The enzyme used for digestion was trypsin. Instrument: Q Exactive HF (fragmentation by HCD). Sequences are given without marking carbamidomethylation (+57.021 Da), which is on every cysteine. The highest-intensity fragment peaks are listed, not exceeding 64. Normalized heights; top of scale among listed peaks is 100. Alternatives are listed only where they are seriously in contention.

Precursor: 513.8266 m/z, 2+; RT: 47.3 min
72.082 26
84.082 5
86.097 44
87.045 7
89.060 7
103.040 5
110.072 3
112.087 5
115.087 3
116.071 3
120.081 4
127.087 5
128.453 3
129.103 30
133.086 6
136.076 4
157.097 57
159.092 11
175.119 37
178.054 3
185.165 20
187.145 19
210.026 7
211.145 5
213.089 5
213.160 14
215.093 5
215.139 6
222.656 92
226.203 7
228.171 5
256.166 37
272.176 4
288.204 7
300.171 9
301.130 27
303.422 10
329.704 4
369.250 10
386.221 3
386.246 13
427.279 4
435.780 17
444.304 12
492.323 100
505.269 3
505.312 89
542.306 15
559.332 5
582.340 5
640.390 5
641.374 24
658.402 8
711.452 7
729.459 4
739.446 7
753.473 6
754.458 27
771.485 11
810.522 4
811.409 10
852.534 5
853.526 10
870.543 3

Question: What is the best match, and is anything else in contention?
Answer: (+43.01)-LVLVDRLR - 90%

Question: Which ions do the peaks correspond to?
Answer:
* 72.082 = immonium V
* 86.097 = immonium L/I
* 112.087 = immonium R-NH3
* 129.103 = a1
* 157.097 = b1
* 175.119 = y1
* 185.165 = int(VL-CO)
* 213.160 = int(VL)
* 228.171 = a2
* 256.166 = b2
* 288.204 = y2
* 329.704 = y5 2+
* 369.250 = b3
* 386.246 = y6 2+
* 427.279 = y3-NH3
* 435.780 = y7 2+
* 444.304 = y3
* 505.312 = prec-NH3 2+
* 542.306 = y4-NH3
* 559.332 = y4
* 640.390 = y5-H2O
* 641.374 = y5-NH3
* 658.402 = y5
* 711.452 = a6
* 739.446 = b6
* 753.473 = y6-H2O
* 754.458 = y6-NH3
* 771.485 = y6
* 852.534 = b7
* 853.526 = y7-NH3

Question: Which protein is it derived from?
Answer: ADP-L-glycero-D-manno-heptose-6-epimerase (hldD, A0A0S4KLQ1), residues 35 to 42.

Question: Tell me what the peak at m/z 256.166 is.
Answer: m/z 256.166 is assigned as b2, that is, the first 2 residues (LV), charge 1+.

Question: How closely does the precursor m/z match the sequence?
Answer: By calculation the m/z is 513.8246, which means an error of +4.0 ppm.